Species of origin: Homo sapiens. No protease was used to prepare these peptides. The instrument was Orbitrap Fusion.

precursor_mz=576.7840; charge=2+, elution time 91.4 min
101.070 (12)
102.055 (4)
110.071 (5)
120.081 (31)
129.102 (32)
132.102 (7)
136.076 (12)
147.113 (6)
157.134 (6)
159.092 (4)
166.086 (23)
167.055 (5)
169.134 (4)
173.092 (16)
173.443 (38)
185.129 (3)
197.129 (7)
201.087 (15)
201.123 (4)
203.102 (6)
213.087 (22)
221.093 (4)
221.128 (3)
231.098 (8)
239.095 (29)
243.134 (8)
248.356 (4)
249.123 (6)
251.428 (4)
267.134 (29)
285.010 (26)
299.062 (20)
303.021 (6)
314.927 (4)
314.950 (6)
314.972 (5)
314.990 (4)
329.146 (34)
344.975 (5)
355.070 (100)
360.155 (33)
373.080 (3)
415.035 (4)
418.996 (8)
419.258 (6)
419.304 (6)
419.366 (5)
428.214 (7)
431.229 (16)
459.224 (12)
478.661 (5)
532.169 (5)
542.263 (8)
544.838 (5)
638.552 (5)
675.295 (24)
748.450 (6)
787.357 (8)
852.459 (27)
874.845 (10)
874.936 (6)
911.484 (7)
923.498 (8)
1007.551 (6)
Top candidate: AEQVPDFVTF - 0.99
Mods: none
Formula: C54H77N11O17
Monoisotopic mass: 1151.5499 Da
Error: +3.1 ppm
Intensity explained: 29%
Cleavages seen: 6 of 9
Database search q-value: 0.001
Protein: DNA mismatch repair protein Msh3 (MSH3, P20585)
Location: 1046-1055
Protein's organism: Homo sapiens
Measured neutral mass: 1151.553 Da
Fragment annotation: 329.146 is b(3), 360.155 is internal PDF, 120.081 is F immonium, 267.134 is y(2), 166.086 is y(1), 173.092 is a(2), 201.087 is b(2), 459.224 is internal VPDF, 101.070 is Q immonium, 787.357 is b(7), 428.214 is b(4), 249.123 is y(2)-H2O, 102.055 is E immonium